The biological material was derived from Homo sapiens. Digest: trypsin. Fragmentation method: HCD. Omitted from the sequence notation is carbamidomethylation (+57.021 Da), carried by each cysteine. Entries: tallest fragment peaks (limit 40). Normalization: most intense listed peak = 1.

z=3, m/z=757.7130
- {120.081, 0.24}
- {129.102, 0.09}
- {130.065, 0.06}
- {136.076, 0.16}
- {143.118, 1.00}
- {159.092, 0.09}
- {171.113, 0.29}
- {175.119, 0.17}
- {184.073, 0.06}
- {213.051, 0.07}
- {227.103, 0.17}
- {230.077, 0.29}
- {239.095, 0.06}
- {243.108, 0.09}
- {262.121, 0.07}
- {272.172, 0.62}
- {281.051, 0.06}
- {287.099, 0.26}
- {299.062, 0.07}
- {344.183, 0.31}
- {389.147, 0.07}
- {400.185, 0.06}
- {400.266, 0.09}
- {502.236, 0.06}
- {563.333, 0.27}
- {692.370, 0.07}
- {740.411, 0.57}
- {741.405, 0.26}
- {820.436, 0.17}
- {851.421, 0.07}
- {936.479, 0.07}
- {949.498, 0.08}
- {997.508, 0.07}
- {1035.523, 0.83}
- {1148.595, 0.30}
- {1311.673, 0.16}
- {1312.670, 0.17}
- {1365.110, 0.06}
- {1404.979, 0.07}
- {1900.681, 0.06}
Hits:
  AVNDGLFNQYISQQEYKPR as its M+1 isotope: likely, 75%
  AVNDGLFN(+0.98)QYISQQEYKPR: long shot, 5%
Protein's organism: Homo sapiens
Neutral mass: 2270.117 Da (M+1 peak)
Interpreted peaks (first sequence):
  175.119 y1
  272.172 y2
  400.266 y3
  563.333 y4
  692.370 y5
  820.436 y6
  1035.523 y8
  1148.595 y9
  1311.673 y10
  171.113 b2
  400.185 b4
  143.118 a2
  230.077 ND internal
  243.108 NQ internal
  262.121 FN internal
  287.099 NDG internal
  120.081 immonium F
  136.076 immonium Y
  1312.670 y10 isotope